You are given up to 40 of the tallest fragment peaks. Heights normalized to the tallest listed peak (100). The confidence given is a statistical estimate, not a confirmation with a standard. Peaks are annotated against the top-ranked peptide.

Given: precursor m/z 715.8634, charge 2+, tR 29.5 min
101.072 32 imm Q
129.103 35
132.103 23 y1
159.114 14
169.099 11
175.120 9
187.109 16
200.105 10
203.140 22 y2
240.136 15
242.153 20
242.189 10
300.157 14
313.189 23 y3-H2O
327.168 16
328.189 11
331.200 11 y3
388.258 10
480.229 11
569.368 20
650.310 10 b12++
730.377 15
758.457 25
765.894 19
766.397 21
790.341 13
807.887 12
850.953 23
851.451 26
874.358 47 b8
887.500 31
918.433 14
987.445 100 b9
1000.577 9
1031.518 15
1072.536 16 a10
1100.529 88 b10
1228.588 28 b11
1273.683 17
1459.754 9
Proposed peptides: {"AAEESRDDIIQAL": 0.90}
Calculated mass: 1429.7049 Da; Precursor error: +5.1 ppm; Intensity explained: 46%; Backbone bonds with an ion: 5 of 12; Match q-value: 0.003; Observed mass: 1429.712 Da; Cleavage: one end was not made by the enzyme

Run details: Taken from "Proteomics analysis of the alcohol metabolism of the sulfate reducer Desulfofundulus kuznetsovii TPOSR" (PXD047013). The sample derives from Desulfofundulus sp. TPOSR. The sample: strain: TPOSR (DSM 110707); genome: GCF_011393055.1; material: cells; treatment: methanol (20 mM) as electron donor; time: mid-exponential phase. Proteins were cut into peptides with trypsin. MS2 spectra: HCD, acquired on Orbitrap Exploris 480.